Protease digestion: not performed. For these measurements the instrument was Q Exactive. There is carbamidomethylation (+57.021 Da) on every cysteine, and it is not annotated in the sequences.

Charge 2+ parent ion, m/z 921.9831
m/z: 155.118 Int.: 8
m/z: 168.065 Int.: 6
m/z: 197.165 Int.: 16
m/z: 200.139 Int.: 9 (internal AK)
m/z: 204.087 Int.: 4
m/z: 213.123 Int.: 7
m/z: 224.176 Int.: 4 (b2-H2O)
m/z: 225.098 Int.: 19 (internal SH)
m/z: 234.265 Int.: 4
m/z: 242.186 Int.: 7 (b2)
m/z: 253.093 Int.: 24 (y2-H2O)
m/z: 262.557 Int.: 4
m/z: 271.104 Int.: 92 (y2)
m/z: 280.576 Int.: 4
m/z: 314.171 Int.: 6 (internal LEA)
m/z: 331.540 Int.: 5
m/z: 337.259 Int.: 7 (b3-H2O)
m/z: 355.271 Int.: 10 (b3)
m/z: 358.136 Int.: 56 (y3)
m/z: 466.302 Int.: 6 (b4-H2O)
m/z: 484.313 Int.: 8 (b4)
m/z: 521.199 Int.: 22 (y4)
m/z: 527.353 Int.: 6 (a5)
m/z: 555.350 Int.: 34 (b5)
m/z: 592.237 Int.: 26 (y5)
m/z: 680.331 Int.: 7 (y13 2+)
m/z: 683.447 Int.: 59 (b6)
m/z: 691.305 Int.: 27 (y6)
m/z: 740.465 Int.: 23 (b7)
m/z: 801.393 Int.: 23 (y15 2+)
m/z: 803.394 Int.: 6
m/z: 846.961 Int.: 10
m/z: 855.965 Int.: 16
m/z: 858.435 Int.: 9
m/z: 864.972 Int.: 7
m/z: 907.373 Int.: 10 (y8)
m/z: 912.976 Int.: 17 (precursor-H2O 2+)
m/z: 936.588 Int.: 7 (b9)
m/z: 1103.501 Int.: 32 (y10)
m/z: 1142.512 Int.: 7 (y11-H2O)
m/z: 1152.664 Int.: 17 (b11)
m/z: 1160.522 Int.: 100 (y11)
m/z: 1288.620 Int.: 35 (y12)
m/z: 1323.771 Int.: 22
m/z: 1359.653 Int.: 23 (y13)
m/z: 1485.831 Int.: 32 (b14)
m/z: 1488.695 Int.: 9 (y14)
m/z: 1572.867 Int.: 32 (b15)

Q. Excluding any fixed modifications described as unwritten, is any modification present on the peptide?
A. Modifications to report: none.

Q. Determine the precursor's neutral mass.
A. Computed: 1841.952 Da. Method: (m/z − 1.00728) × 2.

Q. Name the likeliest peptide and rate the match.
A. KLLEAKGPVTDVAYSHD
Confidence: secure, 99%

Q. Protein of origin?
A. WD repeat-containing protein 1 (Wdr1, O88342, Mus musculus), residues 484 to 500.

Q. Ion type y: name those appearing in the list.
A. y2, y3, y4, y5, y6, y8, y10, y11, y12, y13, y14 and y15.

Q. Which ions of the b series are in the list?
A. b2, b3, b4, b5, b6, b7, b9, b11, b14 and b15.

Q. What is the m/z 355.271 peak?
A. m/z 355.271 is labelled b3, which refers to the first 3 residues (KLL), charge 1+.